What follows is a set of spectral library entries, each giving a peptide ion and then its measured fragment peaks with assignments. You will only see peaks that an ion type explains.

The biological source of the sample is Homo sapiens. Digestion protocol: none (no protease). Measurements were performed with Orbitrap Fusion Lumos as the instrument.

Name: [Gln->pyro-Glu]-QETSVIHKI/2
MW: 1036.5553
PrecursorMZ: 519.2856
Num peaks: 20
241.082 2 b2
260.197 7 y2
342.130 3 b3
379.245 3 y3-H2O
397.256 9 y3
411.151 6 b4-H2O
429.161 3 b4
478.314 2 internal-VIHK
500.236 1 a5
510.222 7 b5-H2O
510.341 10 y4
528.230 3 b5
609.409 6 y5
641.315 1 b6
696.441 10 y6
778.374 3 b7
779.478 1 y7-H2O
797.490 12 y7
906.470 5 b8
1037.567 100 parent
Chance of being right: 99%

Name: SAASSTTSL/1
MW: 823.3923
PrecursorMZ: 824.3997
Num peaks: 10
159.076 97 b2
219.134 48 y2
228.098 26 internal-ASS-H2O
230.113 100 b3
246.108 18 internal-ASS
299.135 76 b4-H2O
317.145 97 b4
386.165 30 b5-H2O
404.178 16 b5
588.259 22 b7-H2O
Chance of being right: 99%

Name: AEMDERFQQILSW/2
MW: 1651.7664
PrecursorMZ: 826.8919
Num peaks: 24
159.091 6 imm W
173.092 3 a2
201.086 7 b2
201.123 3 internal-LS
205.097 21 y1
274.118 2 y2-H2O
292.128 42 y2
387.201 2 y3-H2O
405.213 5 y3
559.242 2 b9-H2O++
732.292 4 b6
782.362 4 y12-H2O++
879.362 3 b7
1007.422 22 b8
1107.486 13 a9
1118.454 7 b9-NH3
1135.481 100 b9
1220.571 32 a10
1248.564 76 b10
1333.649 14 a11
1361.646 67 b11
1430.663 3 b12-H2O
1448.680 20 b12
1452.691 3 y11
Chance of being right: 99%